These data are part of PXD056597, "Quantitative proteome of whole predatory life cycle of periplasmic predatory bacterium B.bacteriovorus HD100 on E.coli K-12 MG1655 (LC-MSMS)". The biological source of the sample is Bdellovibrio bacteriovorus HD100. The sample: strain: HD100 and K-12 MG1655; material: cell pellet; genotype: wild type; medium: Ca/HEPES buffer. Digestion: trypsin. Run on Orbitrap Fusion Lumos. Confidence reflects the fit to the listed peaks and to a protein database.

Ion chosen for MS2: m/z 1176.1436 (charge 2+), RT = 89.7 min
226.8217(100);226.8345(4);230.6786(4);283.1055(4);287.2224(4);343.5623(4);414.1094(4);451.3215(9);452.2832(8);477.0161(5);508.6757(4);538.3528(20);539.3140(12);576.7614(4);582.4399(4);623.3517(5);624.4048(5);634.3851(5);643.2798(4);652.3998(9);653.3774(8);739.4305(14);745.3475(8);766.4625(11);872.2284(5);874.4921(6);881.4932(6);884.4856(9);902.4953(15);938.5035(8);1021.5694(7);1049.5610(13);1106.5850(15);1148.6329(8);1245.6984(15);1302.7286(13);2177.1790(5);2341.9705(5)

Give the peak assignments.
- y1 +K(tmtpro), 451.3215
- y2 +S, 538.3528
- y3 +D, 653.3774
- y4 +L, 766.4625
- y5 +D, 881.4932
- y6 +G, 938.5035
- y9 +PPI, 1245.6984
- y9++, 623.3517
- y10 +G, 1302.7286
- b1 +(tmtpro)-F, 452.2832
- b2 +S, 539.3140
- b3 +L, 652.3998
- b4 +S, 739.4305
- b5 +Y, 902.4953
- b6 +F, 1049.5610
- b7 +G, 1106.5850
- b3-H2O, 634.3851
- b5-H2O, 884.4856
- a3, 624.4048
- a6, 1021.5694

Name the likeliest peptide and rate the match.
(tmtpro)-FSLSYFGPPIGDLDSK(tmtpro)
ID confidence: 99%